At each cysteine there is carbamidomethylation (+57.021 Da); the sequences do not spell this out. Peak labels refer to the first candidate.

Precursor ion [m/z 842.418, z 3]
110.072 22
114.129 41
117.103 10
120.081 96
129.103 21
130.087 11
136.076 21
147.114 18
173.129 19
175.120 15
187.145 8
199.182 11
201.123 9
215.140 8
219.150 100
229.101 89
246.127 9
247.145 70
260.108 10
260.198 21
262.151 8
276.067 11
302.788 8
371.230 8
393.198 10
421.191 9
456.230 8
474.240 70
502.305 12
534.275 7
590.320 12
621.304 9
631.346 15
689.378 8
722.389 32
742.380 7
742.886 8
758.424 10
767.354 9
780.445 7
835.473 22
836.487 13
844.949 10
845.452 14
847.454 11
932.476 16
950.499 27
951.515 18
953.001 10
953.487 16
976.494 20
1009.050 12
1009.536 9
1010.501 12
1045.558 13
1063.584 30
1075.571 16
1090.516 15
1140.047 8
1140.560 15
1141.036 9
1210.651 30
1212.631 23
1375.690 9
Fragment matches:
- immonium H, 110.07
- immonium F, 120.08
- y1-H2O, 129.10
- y1-NH3, 130.09
- immonium Y, 136.08
- y1, 147.11
- internal-LS-CO, 173.13
- internal-LS, 201.12
- a2, 219.15
- b2, 247.15
- internal-VC, 260.11
- y2, 260.20
- internal-CD, 276.07
- y3-H2O, 371.23
- y5, 590.32
- y6, 689.38
- y15²⁺, 844.95
- y15²⁺ isotope, 845.45
- y8, 847.45
- y17²⁺, 953.00
- y9, 976.49
- y18²⁺, 1010.50
- y10, 1075.57
- y19²⁺, 1090.52
- y20²⁺, 1140.05
- y11, 1212.63
- y12, 1375.69
Candidates: {"FVVCDSELSLYHVESAVNSELK": "99%"}
Modified residues: only the fixed ones
Elemental formula: C111H173N27O38S
Matched intensity: 48%
Cleavages seen: 14 of 21
Observed mass: 2524.232 Da
Stretches of unproven order: F1-V2, S6-E7, L8-L10, S15-A16, N18-E20

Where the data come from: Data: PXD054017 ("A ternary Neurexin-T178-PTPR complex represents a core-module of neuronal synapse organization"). Organisms in this study: Mus musculus and Rattus norvegicus. The proteins underwent trypsin digestion. Note that fragmentation was by HCD.